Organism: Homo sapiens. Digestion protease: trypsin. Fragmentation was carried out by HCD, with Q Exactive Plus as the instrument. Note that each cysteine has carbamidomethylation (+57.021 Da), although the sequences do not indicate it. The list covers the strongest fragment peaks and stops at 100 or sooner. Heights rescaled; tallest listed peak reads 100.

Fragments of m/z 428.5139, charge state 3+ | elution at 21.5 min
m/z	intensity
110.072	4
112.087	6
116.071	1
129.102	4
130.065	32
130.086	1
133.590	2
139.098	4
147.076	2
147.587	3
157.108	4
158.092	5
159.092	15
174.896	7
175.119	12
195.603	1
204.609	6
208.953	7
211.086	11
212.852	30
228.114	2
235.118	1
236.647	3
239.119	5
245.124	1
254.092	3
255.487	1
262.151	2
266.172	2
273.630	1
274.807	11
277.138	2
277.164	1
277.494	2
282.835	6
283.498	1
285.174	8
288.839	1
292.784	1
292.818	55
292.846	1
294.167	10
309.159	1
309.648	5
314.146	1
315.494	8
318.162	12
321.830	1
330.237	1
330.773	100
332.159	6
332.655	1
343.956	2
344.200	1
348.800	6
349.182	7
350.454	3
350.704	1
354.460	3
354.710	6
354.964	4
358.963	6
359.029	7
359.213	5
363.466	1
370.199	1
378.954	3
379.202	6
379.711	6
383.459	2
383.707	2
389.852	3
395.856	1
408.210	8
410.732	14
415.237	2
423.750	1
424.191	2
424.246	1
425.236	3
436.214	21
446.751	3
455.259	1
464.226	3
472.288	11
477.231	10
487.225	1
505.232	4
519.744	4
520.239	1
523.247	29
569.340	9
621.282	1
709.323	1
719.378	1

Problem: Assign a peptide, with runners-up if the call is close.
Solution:
1) RHNS[Phospho]WSSSSR (confidence 99%)

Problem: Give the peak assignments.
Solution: [(110.072, "imm(H)"), (112.087, "imm(R-NH3)"), (147.587, "b2++"), (157.108, "y1-H2O"), (158.092, "y1-NH3"), (159.092, "imm(W)"), (175.119, "y1"), (195.603, "b3-H2O++"), (204.609, "b3++"), (239.119, "b4-H3PO4++"), (245.124, "y2-NH3"), (262.151, "y2"), (266.172, "a2"), (277.138, "b2-NH3"), (294.167, "b2"), (332.159, "y3-NH3"), (349.182, "y3"), (395.856, "precursor-H3PO4+++"), (408.210, "b3"), (436.214, "y4"), (477.231, "b4-H3PO4"), (505.232, "y5-H2O"), (523.247, "y5"), (709.323, "y6")]

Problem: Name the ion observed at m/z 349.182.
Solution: The signal at m/z 349.182 is annotated y3: the last 3 residues (SSR), charge 1+.

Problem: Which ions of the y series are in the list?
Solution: y1, y2, y3, y4, y5 and y6.